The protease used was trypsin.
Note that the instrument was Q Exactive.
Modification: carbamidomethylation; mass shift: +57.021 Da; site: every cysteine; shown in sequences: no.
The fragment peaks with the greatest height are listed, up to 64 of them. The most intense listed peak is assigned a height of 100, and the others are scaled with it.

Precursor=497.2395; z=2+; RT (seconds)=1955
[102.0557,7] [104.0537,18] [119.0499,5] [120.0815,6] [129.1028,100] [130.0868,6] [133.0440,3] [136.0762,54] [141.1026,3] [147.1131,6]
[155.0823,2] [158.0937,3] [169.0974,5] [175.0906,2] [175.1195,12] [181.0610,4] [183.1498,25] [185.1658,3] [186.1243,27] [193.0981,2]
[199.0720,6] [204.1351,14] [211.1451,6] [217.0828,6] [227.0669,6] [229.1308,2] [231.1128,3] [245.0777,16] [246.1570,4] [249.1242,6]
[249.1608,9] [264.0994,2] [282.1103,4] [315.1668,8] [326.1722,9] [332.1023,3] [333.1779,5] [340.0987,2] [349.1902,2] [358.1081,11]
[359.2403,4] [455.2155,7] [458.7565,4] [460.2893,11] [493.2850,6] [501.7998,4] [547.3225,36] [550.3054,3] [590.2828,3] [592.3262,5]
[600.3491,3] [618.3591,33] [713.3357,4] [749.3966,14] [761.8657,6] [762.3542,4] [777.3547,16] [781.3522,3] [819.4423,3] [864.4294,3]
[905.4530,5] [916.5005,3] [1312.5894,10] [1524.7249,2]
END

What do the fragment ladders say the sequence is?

Precursor m/z 497.2395, charge 2+, neutral mass 992.464 Da.

y ladder from the C-terminus, baseline water + proton = 19.018:
y1 175.1195: +156.1017 = R
y2 246.1570: +71.0375 = A
y3 359.2403: +113.0833 = L/I
y4 460.2893: +101.0490 = T
y5 547.3225: +87.0332 = S
y6 618.3591: +71.0366 = A
y7 749.3966: +131.0375 = M
y8 864.4294: +115.0328 = D
From the final y ion to the full peptide (MH+): 129.04 = E

EDMASTLAR matches; calculated mass 992.460 Da. The steps do not tell L from I, so the letters chosen there are not shown by the ladders.

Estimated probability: 99%
Peaks accounted for: 102.0557 a1, 104.0537 Imm-M, 158.0937 y1-NH3, 175.1195 y1, 217.0828 a2, 227.0669 b2-H2O, 229.1308 y2-NH3, 245.0777 b2, 246.1570 y2, 358.1081 b3-H2O, 359.2403 y3, 460.2893 y4, 547.3225 y5, 600.3491 y6-H2O, 618.3591 y6, 749.3966 y7, 864.4294 y8